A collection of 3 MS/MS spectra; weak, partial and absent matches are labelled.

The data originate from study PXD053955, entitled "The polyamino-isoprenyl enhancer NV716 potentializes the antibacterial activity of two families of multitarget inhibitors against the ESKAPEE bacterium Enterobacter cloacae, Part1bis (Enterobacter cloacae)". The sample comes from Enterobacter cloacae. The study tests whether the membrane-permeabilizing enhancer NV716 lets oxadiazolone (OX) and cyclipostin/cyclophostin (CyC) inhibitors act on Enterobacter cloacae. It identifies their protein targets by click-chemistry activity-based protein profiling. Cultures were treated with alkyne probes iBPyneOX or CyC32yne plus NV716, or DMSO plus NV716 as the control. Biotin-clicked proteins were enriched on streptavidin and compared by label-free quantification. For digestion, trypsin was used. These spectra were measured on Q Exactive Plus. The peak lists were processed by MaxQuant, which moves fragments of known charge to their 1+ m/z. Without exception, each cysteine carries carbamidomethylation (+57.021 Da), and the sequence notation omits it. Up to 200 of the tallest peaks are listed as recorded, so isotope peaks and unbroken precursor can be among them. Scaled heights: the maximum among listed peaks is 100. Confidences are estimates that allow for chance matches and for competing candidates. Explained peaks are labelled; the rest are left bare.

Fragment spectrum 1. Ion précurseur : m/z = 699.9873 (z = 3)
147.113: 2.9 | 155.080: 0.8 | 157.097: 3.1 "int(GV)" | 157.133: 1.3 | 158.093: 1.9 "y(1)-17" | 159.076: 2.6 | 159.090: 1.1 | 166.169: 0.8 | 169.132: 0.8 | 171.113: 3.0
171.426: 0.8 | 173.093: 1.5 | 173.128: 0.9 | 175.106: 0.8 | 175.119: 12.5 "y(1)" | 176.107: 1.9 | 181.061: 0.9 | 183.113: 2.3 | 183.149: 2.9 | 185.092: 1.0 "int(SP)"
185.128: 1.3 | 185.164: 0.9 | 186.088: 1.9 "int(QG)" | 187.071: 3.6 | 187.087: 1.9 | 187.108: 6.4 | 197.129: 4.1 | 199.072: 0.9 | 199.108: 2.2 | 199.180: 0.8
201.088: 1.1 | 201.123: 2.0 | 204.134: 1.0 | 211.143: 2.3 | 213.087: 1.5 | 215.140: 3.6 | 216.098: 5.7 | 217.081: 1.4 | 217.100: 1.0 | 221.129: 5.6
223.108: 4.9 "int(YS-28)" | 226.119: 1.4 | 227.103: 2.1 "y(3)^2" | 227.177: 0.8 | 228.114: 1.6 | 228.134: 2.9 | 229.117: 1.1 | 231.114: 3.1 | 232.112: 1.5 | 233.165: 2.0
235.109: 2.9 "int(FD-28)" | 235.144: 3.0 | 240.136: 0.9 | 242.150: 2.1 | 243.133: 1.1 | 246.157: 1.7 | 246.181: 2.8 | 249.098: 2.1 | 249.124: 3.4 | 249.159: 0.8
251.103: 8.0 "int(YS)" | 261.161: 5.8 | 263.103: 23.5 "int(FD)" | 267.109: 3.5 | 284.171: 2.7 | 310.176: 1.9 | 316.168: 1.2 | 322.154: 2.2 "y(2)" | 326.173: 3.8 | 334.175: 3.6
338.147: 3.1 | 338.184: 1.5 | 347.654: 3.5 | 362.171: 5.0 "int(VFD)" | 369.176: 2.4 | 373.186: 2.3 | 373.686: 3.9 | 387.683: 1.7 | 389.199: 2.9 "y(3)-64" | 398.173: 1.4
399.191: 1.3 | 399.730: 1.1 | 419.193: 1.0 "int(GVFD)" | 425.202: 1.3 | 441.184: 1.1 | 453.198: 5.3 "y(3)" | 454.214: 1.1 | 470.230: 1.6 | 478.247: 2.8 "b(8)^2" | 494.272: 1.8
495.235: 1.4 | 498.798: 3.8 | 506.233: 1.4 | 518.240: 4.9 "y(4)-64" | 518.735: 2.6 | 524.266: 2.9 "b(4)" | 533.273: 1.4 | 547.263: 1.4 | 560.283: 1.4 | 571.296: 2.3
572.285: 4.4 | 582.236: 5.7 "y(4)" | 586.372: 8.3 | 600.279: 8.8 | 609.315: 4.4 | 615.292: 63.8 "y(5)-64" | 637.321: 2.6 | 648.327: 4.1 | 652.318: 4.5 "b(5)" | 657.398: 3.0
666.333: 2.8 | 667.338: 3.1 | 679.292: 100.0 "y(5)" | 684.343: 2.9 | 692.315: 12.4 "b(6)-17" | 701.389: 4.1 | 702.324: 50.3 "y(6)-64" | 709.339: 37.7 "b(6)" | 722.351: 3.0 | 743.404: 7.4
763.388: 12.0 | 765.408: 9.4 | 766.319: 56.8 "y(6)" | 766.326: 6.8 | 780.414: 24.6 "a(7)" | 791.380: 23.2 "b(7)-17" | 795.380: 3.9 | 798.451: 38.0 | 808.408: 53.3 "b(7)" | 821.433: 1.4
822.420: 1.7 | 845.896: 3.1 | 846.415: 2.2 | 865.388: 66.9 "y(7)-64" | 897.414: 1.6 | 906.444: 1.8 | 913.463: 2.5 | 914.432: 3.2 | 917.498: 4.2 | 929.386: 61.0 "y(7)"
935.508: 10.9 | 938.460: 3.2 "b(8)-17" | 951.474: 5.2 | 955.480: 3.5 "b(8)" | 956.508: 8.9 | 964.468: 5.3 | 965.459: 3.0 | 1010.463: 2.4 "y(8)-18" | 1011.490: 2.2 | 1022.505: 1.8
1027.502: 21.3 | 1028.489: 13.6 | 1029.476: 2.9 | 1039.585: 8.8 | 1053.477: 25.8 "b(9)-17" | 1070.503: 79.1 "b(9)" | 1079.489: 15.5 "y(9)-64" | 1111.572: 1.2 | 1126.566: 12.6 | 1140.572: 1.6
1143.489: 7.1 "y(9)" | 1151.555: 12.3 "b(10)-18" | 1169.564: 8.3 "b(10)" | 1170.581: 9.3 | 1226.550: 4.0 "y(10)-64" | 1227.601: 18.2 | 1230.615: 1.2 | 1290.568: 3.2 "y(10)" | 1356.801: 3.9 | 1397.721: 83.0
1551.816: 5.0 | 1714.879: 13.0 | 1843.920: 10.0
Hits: {"K(carb)THNQGVFDVYSPEMM(ox)R": "fairly high"}

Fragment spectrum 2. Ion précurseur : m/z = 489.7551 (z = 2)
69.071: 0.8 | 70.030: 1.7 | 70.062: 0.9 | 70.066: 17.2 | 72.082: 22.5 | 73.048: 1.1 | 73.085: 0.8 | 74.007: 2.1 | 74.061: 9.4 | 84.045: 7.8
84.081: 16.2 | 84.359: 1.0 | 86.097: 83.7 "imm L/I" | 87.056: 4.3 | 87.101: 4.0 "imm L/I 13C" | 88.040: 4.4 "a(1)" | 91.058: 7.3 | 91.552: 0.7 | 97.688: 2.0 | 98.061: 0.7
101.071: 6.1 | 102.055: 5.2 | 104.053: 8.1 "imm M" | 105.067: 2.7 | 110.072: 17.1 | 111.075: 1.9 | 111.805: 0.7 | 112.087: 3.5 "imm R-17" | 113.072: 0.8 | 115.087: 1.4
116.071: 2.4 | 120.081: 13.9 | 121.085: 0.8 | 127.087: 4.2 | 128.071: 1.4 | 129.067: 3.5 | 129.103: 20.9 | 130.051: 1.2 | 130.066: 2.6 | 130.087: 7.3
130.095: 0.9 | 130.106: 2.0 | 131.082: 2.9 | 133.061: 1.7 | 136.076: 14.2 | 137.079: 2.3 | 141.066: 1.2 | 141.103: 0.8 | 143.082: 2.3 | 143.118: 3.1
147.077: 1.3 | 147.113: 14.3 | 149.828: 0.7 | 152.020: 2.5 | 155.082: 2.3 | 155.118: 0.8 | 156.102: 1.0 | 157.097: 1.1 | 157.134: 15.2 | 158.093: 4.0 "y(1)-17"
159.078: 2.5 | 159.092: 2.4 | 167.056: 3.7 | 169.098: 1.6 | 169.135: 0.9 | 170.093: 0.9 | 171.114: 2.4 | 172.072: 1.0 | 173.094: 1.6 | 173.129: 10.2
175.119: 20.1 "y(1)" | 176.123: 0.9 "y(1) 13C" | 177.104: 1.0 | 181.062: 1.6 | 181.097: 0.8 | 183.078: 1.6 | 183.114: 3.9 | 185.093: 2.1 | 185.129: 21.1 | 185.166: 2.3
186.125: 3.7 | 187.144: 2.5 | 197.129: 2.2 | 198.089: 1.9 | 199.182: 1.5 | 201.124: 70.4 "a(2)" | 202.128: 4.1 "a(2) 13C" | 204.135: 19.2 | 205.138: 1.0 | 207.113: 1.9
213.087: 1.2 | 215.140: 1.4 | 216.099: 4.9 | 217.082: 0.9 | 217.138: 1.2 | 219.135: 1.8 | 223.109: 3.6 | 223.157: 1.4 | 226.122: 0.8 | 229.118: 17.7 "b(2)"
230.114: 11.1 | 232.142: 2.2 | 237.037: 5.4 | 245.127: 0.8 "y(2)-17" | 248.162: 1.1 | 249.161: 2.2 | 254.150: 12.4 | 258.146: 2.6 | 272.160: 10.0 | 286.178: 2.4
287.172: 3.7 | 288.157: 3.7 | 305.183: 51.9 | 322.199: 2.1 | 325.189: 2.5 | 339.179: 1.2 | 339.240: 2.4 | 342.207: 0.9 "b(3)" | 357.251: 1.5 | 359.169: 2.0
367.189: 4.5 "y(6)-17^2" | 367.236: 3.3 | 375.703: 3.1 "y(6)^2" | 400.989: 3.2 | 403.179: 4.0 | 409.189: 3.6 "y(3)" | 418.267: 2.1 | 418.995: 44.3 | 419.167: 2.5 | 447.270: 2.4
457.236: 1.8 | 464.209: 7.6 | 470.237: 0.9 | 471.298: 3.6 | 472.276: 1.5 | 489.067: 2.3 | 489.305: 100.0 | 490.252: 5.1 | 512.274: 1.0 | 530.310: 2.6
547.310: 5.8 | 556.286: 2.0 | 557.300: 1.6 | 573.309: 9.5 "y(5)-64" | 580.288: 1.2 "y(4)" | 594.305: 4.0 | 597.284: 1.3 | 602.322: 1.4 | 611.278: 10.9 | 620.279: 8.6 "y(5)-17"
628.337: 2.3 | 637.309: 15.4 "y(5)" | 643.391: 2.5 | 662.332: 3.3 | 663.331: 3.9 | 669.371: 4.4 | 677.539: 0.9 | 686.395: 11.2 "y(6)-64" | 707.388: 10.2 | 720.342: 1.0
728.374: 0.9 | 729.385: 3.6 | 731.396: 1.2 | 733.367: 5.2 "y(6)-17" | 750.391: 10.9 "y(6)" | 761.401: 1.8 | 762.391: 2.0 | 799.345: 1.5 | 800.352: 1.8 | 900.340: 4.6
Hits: {"DILGK(carb)M(ox)SR": "very low"}

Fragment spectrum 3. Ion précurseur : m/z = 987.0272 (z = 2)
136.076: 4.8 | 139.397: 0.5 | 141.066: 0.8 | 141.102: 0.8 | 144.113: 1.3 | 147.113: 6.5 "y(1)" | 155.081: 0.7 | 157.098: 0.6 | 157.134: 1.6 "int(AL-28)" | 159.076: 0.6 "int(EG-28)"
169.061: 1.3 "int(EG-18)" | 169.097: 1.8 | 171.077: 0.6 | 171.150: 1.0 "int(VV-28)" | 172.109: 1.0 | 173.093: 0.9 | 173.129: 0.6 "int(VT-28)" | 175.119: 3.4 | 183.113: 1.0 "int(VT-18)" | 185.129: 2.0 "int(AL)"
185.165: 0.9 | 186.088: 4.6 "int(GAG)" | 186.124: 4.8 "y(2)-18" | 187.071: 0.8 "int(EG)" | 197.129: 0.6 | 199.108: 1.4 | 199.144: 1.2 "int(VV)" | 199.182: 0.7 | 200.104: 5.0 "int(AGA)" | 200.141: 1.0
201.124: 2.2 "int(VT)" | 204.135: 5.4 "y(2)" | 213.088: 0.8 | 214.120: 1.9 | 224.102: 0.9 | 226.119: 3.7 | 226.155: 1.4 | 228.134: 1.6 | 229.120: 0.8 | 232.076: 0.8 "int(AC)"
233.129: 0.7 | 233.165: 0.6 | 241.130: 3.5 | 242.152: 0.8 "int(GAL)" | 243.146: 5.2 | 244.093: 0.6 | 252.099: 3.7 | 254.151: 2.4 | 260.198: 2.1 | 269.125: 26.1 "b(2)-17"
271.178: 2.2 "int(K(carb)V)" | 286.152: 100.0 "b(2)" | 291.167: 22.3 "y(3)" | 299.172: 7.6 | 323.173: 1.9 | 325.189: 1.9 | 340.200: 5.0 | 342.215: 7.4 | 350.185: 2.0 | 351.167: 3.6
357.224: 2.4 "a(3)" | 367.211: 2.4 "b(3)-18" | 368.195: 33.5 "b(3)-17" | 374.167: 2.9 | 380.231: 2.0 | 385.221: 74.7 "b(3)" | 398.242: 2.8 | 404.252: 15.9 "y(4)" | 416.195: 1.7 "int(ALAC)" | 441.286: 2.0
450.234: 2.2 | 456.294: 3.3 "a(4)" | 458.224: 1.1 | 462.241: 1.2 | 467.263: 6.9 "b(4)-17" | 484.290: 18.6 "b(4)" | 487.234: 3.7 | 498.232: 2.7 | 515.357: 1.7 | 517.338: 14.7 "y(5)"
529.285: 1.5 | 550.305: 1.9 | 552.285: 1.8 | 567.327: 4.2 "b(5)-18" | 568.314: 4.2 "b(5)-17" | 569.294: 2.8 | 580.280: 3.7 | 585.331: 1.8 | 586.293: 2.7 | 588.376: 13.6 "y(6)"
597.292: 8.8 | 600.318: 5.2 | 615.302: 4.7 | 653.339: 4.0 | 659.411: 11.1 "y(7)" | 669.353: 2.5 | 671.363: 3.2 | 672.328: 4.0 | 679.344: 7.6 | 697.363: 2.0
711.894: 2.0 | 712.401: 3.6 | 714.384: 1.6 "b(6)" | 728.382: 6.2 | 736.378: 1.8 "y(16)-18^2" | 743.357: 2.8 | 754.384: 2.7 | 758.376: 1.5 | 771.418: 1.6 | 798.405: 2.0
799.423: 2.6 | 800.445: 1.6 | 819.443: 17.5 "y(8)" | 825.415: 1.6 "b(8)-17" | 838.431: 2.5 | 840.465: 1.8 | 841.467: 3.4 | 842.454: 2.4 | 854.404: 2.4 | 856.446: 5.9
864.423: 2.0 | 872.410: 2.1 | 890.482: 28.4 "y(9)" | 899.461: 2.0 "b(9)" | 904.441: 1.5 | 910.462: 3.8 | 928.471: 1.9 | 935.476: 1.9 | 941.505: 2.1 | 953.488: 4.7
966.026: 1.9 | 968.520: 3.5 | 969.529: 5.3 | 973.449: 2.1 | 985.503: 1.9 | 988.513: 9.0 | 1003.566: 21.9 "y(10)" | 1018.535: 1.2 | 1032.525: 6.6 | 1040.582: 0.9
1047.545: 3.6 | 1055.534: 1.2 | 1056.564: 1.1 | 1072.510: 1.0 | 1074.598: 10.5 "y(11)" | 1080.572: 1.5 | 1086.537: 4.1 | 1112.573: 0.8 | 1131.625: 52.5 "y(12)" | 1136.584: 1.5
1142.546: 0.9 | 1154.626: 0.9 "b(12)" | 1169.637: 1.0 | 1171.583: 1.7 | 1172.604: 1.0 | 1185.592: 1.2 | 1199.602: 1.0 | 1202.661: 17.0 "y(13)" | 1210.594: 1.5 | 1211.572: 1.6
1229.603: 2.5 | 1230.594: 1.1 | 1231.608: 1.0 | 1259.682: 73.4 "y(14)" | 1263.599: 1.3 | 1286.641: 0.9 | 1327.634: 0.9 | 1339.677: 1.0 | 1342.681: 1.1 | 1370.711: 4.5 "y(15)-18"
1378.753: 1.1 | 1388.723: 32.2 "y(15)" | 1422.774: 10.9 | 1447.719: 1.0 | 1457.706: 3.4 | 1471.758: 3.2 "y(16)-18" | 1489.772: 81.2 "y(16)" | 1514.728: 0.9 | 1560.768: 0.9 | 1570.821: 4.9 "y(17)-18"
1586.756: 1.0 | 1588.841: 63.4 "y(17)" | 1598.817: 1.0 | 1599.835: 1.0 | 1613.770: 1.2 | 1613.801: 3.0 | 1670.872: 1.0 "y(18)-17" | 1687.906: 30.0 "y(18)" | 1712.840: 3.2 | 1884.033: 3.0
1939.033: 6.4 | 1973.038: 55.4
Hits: {"NK(carb)VVTEGAGALACAALLSGK": "fairly high"}